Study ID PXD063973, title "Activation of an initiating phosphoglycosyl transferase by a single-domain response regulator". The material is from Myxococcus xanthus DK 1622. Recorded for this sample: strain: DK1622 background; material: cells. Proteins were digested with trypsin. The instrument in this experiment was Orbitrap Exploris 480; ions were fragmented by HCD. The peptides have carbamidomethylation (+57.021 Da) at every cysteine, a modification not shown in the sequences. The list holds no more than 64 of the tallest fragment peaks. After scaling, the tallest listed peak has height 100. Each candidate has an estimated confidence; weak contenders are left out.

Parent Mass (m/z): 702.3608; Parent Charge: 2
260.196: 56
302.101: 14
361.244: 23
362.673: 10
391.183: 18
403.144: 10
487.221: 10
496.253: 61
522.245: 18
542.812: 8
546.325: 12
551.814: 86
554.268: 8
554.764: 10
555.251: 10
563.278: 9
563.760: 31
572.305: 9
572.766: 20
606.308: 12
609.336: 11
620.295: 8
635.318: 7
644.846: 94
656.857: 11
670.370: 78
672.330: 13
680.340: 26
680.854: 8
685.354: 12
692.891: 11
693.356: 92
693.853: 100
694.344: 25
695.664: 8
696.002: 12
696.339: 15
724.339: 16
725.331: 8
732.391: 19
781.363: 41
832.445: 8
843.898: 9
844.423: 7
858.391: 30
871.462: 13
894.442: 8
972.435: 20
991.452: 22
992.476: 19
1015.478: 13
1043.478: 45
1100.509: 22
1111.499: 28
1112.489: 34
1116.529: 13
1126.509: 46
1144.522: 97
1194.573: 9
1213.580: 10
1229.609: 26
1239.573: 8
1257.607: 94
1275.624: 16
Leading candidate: DADTLRGENATLK - very strong
Mods: none; Molecular formula: C57H98N18O23; Theoretical neutral mass: 1402.7052 Da; Precursor mass error: +1.3 ppm; Bonds covered: 10 of 12; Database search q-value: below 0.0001; Species: Myxococcus xanthus; Measured neutral mass: 1402.707 Da; Order not shown by the fragments: L5-R6, G7-E8
Ions assigned:
y2	260.196
y3	361.244
y5	546.325
y7	732.391
y10++	551.814
y11++	609.336
y12++	644.846
b3	302.101
b4	403.144
b6	672.330
b8	858.391
b9	972.435
b10	1043.478
b10++	522.245
b11	1144.522
b11++	572.766
b12	1257.607
y8-NH3	871.462
y10-H2O++	542.812
b11-H2O	1126.509
b11-H2O++	563.760
b12-H2O++	620.295
a10	1015.478
a11	1116.529
a12	1229.609
p-H2O++	693.356
p-NH3++	693.853